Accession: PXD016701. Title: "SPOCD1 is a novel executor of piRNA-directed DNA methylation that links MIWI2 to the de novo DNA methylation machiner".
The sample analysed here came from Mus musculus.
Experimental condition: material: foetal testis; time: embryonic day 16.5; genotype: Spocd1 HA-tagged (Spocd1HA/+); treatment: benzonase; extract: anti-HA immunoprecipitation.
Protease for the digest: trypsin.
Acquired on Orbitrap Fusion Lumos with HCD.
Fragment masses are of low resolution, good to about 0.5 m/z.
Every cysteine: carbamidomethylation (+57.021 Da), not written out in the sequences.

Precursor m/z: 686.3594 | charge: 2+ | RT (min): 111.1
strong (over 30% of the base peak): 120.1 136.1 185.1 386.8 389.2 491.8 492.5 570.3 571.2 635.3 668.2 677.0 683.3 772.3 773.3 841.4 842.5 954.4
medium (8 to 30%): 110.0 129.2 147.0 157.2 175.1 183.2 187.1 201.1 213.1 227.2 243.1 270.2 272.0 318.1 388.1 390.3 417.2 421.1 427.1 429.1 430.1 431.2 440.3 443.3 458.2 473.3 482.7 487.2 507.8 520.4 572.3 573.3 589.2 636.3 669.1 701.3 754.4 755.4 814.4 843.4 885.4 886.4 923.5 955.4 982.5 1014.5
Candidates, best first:
- QLDELLENLER (55%)
- anything else (45%)
Peak identities: 175.1 -> y1; 417.2 -> y3; 841.4 -> b7; 157.2 -> y1-H2O; 458.2 -> a4; 677.0 -> prec-H2O++; 842.5 -> b7 13C